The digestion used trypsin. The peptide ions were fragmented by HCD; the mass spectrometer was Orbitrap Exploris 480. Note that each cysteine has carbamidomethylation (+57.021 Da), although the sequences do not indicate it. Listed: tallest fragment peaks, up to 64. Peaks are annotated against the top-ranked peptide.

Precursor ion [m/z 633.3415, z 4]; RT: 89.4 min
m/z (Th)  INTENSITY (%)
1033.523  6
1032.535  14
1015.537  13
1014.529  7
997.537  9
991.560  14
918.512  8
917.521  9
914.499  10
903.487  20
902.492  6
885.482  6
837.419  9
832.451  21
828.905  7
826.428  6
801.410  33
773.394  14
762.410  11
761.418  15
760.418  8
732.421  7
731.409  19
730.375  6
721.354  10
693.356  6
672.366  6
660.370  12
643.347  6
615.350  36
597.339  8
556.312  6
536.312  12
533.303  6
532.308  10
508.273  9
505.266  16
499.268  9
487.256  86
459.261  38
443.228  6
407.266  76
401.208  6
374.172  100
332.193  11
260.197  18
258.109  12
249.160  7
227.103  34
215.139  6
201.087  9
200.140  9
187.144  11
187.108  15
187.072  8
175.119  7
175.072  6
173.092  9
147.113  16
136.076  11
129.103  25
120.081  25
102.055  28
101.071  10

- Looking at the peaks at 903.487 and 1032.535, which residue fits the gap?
  Taking the difference yields 129.048, in agreement with glutamate (E), residue mass 129.043.

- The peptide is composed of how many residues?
  It contains 25 residues.

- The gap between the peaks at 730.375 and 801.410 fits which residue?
  The gap amounts to 71.035; the matching residue is alanine (A) at residue mass 71.037.

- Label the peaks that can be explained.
  147.11 y(1), 332.19 y(3), 532.31 y(5), 660.37 y(6), 731.41 y(7), 832.45 y(8), 903.49 y(9), 1032.54 y(10), 762.41 y(22)^3, 175.07 b(2), 730.38 b(7), 801.41 b(8), 401.21 b(8)^2, 914.50 b(9), 1015.54 b(10), 508.27 b(10)^2, 693.36 b(14)^2, 129.10 y(1)-H2O, 643.35 y(6)-NH3, 885.48 y(9)-H2O, 1014.53 y(10)-H2O, 997.54 b(10)-H2O, 499.27 b(10)-H2O^2, 556.31 b(11)-NH3^2, 258.11 internal GEA, 443.23 internal KENA, 101.07 imm. Q, 102.06 imm. E

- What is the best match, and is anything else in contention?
  SSAIKENAITIGEALEATAQTVGQK (high)

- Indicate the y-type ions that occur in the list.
  y1, y3, y5, y6, y7, y8, y9, y10 and y22.

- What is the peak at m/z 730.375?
  m/z 730.375 is due to b(7), that is, the first 7 residues (SSAIKEN), charge 1+.

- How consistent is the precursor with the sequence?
  The theoretical m/z is 633.3394, which gives an error of +3.3 ppm.